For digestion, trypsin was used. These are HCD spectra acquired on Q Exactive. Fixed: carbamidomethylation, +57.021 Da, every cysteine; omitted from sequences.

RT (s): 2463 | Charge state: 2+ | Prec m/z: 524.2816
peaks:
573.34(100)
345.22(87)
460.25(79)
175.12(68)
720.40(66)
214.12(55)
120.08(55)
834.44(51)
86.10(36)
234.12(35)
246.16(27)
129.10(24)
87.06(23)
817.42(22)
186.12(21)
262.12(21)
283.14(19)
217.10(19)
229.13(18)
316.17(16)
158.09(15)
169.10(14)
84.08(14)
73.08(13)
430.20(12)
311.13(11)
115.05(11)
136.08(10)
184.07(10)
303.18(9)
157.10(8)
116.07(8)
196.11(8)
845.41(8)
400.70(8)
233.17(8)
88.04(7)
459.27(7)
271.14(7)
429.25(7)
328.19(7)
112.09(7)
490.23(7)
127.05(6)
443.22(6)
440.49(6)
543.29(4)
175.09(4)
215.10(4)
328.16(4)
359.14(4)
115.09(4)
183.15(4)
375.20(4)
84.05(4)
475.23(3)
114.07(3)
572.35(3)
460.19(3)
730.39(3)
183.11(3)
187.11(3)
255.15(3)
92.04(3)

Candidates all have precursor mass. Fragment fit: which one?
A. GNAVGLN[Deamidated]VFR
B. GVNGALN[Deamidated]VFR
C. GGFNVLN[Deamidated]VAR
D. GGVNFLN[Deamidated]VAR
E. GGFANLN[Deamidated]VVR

D
b and y ion matches: 1 for A, 5 for B, 8 for C, 11 for D and 3 for E.

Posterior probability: 99%
Peak assignments: 175.12: y1, 246.16: y2, 345.22: y3, 460.25: y4, 573.34: y5, 720.40: y6, 834.44: y7, 115.05: b2, 214.12: b3, 328.16: b4, 475.23: b5, 158.09: y1-NH3, 229.13: y2-NH3, 328.19: y3-NH3, 443.22: y4-NH3, 817.42: y7-NH3, 196.11: b3-H2O, 311.13: b4-NH3, 87.06: a2, 186.12: a3, 129.10: int. GV-CO, 157.10: int. GV, 187.11: int. N[Deamidated]V-CO, 215.10: int. N[Deamidated]V, 234.12: int. NF-CO, 262.12: int. NF, 271.14: int. GVN, 375.20: int. NFL, 490.23: int. NFLN[Deamidated], 86.10: imm L/I, 112.09: imm R-NH3, 120.08: imm F